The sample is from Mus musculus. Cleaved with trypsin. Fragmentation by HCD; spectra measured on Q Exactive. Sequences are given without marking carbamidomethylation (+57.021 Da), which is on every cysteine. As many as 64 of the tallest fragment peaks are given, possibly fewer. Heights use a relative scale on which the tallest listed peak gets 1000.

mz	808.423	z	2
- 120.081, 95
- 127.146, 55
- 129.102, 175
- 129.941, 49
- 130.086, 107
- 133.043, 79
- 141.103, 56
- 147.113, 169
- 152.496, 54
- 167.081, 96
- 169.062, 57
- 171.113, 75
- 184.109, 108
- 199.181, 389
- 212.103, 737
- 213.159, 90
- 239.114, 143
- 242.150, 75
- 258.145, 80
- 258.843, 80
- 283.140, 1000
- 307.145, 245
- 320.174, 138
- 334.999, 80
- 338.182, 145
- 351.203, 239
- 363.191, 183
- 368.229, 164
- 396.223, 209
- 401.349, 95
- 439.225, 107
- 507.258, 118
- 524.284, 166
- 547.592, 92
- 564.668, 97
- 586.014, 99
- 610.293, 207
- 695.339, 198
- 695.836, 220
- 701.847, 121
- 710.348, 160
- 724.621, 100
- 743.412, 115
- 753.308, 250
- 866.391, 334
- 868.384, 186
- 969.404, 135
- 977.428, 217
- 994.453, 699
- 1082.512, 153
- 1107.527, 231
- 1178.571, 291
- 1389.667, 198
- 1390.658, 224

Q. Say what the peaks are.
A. [(147.113, "y1"), (363.191, "y3"), (753.308, "y6"), (866.391, "y7"), (994.453, "y8"), (1107.527, "y9"), (1178.571, "y10"), (1389.667, "y12"), (695.339, "y12²⁺"), (129.102, "y1-H2O"), (130.086, "y1-NH3"), (258.145, "y2-H2O"), (977.428, "y8-NH3"), (199.181, "a2"), (283.140, "PNA internal"), (396.223, "IPNA internal"), (524.284, "PNAIQ internal"), (133.043, "immonium C(cam)"), (695.836, "y12²⁺ 13C")]

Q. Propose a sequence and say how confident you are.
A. LIPNAIQICTESEK, 0.99

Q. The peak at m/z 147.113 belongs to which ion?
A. m/z 147.113 corresponds to y1, i.e. the last residue (K), charge 1+.